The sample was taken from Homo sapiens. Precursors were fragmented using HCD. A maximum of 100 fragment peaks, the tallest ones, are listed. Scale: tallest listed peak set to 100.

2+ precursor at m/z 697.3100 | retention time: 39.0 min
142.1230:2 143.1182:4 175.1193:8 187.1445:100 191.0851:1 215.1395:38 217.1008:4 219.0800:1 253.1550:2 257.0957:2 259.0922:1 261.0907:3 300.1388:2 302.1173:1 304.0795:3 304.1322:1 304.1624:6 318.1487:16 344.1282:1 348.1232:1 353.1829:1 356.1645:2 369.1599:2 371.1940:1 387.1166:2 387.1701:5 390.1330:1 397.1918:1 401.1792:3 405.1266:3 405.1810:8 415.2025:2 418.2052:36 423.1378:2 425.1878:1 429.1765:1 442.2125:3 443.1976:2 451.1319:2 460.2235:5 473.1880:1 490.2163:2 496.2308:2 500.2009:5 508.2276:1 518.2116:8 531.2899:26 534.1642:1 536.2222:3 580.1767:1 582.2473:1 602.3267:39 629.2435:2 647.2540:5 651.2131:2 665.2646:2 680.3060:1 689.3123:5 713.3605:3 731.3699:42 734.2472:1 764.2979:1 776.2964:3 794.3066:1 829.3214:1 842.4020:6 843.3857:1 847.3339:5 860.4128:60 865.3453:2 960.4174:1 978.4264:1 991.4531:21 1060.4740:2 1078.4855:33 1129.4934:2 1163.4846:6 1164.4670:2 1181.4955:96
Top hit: [Acetyl]-LC[Carbamidomethyl]SMEEAINER
Reliability: very high
Elemental formula: C55H92N16O22S2; Share of listed intensity explained: 44%; Protein: Resistin (RETN, Q9HD89); Position in protein: 21-31; Protein's organism: Homo sapiens; Residues the ladder does not order: L1-C2
Explained peaks:
175.1193	y1
304.1624	y2
418.2052	y3
531.2899	y4
602.3267	y5
731.3699	y6
860.4128	y7
991.4531	y8
496.2308	y8(2+)
1078.4855	y9
401.1792	y3-NH3
713.3605	y6-H2O
842.4020	y7-H2O
843.3857	y7-NH3
1060.4740	y9-H2O
191.0851	internal-SM-CO
219.0800	internal-SM
259.0922	internal-EE
261.0907	internal-ME
348.1232	internal-SME
390.1330	internal-MEE